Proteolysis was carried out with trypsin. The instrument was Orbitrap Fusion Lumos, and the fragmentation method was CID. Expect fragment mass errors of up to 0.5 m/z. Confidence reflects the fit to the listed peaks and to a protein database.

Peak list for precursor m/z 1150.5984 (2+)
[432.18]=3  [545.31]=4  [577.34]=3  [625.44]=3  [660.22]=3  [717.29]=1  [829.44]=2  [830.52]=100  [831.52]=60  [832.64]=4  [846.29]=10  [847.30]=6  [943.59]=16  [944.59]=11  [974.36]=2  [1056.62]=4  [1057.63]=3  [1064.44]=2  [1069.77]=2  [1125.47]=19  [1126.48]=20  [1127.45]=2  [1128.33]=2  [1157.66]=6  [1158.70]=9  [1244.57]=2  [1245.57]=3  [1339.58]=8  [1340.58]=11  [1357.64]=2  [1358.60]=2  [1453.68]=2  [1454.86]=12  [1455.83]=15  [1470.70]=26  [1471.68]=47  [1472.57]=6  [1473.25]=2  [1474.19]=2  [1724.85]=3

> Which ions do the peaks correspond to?
432.18 b3; 545.31 b4; 577.34 y3; 660.22 b5; 717.29 b6; 830.52 y6; 831.52 y6 iso1; 846.29 b7; 847.30 b7 iso1; 943.59 y7; 944.59 y7 iso1; 1056.62 y8; 1057.63 y8 iso1; 1125.47 b10-H2O; 1126.48 b10-NH3; 1127.45 b10-NH3 iso1; 1157.66 y9; 1244.57 b11; 1339.58 b12-H2O; 1340.58 b12-NH3; 1357.64 b12; 1358.60 b12 iso1; 1454.86 y12; 1470.70 b13

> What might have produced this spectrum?
(+42.01)-MEELDGEPTVTLIPGVNSK(+229.16) [confident]

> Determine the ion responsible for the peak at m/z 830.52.
m/z 830.52, ion y6, the last 6 residues (PGVNSK), charge 1+.

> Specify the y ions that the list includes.
y3, y6, y7, y8, y9 and y12.

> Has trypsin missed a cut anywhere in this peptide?
Missed sites: 0.